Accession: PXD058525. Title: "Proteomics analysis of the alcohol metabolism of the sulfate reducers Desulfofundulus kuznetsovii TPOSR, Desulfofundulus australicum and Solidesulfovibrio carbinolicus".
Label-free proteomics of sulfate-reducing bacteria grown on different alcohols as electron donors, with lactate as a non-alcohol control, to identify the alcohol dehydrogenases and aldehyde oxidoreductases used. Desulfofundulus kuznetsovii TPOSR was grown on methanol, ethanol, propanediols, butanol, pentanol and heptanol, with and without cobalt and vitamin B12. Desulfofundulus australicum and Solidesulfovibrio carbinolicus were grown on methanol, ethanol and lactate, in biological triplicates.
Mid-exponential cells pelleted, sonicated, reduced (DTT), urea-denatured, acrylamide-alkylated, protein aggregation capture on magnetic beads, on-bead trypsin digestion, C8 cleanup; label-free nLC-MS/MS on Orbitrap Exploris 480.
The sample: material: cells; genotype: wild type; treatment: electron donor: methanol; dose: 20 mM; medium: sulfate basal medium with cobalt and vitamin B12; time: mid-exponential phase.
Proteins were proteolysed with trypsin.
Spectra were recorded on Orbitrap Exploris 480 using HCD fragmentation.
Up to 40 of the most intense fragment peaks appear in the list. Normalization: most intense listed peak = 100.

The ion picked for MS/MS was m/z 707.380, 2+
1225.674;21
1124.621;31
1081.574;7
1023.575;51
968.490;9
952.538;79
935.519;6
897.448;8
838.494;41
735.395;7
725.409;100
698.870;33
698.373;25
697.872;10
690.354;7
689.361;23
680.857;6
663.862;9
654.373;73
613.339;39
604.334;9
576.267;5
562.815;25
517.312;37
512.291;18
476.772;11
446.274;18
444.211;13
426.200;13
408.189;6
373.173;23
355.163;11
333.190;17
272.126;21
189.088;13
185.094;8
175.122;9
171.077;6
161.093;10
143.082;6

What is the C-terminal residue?
Arginine (R)

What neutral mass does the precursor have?
1412.745 Da, calculated as (m/z − 1.00728) × 2.

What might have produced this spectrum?
1. STTTANLAHALSAR - 99%

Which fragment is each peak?
a2 at 161.093 | b2-H2O at 171.077 | y1 at 175.122 | b2 at 189.088 | b3-H2O at 272.126 | y3 at 333.190 | b4-H2O at 373.173 | b5-H2O at 444.211 | y4 at 446.274 | y9++ at 476.772 | y10++ at 512.291 | y5 at 517.312 | y11++ at 562.815 | b6 at 576.267 | y12-H2O++ at 604.334 | y12++ at 613.339 | y6 at 654.373 | y13++ at 663.862 | prec-H2O++ at 698.373 | prec-NH3++ at 698.870 | y7 at 725.409 | y8 at 838.494 | b9 at 897.448 | y9-NH3 at 935.519 | y9 at 952.538 | b10 at 968.490 | y10 at 1023.575 | b11 at 1081.574 | y11 at 1124.621 | y12 at 1225.674

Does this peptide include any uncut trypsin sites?
Zero.